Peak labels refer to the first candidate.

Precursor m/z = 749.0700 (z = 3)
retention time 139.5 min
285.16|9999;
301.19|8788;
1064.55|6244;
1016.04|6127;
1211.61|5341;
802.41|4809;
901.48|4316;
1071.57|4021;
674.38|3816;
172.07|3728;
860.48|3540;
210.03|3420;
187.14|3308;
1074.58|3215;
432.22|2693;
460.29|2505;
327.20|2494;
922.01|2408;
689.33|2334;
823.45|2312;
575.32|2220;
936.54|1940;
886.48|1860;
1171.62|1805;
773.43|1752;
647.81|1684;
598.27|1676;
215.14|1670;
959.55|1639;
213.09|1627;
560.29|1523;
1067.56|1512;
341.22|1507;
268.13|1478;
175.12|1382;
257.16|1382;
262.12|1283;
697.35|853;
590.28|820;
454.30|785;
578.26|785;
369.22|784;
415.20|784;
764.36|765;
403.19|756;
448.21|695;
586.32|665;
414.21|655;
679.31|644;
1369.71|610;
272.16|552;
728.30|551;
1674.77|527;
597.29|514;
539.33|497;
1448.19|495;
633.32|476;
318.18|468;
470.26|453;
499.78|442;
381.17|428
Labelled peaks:
175.12 y_1 +R
460.29 y_4 +LTA
575.32 y_5 +D
674.38 y_6 +V
860.48 y_8 +SV
959.55 y_9 +V
1369.71 y_13
886.48 y_16++ +FRV
922.01 y_17++ +A
1016.04 y_19++ +GM
215.14 b_2 +LT
272.16 b_3 +G
403.19 b_4 +M
1074.58 b_10
1171.62 b_11 +P
586.32 b_11++
187.14 a_2
597.29 internal-PTPDVS
Putative IDs: {"LTGMAFRVPTPDVSVVDLTAR": "confident, 99%"}
PTMs: none | Matched intensity: 30% | Bonds covered: 13 of 20 | Stretches of unproven order: L1-T2, F6-V8, P9-T10, S14-V15, L18-A20
Likely interfering peptide: NGLFYVLEQMPGK (2+, m/z 748.38): b_2 172.07, b_3 285.16, y_3 301.19, b_4 432.22, y_5 560.29, y_6 689.33, y_7 802.41, y_8 901.48, y_9 1064.55, y_10 1211.61

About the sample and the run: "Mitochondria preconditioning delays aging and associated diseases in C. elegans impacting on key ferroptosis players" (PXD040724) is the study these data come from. This sample is of Caenorhabditis elegans origin. Experimental condition: material: whole worms; extract: tryptic digest of worm lysate. The proteins had been digested by trypsin. Note that the instrument was Q Exactive.